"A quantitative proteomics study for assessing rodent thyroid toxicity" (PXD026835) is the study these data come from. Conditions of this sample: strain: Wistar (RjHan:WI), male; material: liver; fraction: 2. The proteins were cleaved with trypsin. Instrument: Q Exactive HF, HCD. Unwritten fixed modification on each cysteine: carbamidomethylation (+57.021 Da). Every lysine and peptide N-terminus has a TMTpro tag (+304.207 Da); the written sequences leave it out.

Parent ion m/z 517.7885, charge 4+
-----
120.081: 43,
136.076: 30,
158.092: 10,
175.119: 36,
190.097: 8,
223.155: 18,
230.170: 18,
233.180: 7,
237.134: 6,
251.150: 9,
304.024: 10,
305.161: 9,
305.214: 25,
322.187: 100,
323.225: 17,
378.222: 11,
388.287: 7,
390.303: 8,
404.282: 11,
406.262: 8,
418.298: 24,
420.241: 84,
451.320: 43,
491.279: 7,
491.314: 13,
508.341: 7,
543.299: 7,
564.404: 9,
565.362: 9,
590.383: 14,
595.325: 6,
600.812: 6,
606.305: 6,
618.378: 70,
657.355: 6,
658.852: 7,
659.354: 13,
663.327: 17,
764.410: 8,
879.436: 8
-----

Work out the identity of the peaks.
- 120.08: imm(F)
- 158.09: y(1)-NH3
- 175.12: y(1)
- 223.16: int. HI-CO
- 237.13: int. VH
- 251.15: int. HI
- 305.16: y(2)-NH3
- 305.21: cleaved tag
- 322.19: y(2)
- 378.22: b(4)^2
- 420.24: b(1)
- 491.31: a(2)
- 543.30: y(6)^2
- 590.38: a(3)
- 600.81: y(7)^2
- 618.38: b(3)
- 657.36: y(8)^2
- 764.41: int. DSEK

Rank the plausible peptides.
DVVHIDSEKDFR 0.99

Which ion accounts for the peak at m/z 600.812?
That peak, m/z 600.812, is y(7)^2: the last 7 residues (DSEKDFR), charge 2+.